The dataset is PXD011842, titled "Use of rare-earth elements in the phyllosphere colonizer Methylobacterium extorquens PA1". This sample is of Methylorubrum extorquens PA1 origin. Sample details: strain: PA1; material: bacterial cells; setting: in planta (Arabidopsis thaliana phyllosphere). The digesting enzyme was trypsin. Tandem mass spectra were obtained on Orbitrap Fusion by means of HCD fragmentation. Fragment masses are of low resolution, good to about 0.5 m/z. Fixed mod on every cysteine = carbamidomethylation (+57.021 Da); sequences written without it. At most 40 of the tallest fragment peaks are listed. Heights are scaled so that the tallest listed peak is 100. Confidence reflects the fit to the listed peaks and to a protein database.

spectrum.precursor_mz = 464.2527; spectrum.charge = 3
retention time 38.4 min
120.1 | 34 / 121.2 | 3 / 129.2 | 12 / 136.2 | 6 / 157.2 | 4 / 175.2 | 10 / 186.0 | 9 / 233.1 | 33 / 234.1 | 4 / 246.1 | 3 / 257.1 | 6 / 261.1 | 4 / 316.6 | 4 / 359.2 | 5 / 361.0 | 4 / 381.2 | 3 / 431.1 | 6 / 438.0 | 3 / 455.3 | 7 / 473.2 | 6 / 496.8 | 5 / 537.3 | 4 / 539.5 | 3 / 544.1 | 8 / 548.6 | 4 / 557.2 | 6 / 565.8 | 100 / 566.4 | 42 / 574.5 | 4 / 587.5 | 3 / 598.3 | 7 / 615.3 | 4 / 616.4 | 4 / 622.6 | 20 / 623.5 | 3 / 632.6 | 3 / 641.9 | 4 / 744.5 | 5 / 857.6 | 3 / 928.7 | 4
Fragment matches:
y10 2+: 565.8
Imm-F: 120.1
a2: 233.1
y11 2+: 622.6
y1: 175.2
y8 2+: 473.2
b2: 261.1
y5-NH3: 615.3
y9 2+: 537.3
y7 2+: 438.0
y6 2+: 381.2
Putative peptide: FIGQAIETEARR
Conf.: 99%
Could also be: none in contention
Modifications: none
Molecular formula: C60H99N19O19
Calculated monoisotopic mass: 1389.7365 Da
Precursor mass error: -0.1 ppm
Intensity explained: 55%
Cleavages seen: 7 of 11
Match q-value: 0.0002
From protein: Aspartyl/glutamyl-tRNA(Asn/Gln) amidotransferase subunit B (gatB, A9VWZ8)
Order not shown by the fragments: E7-R11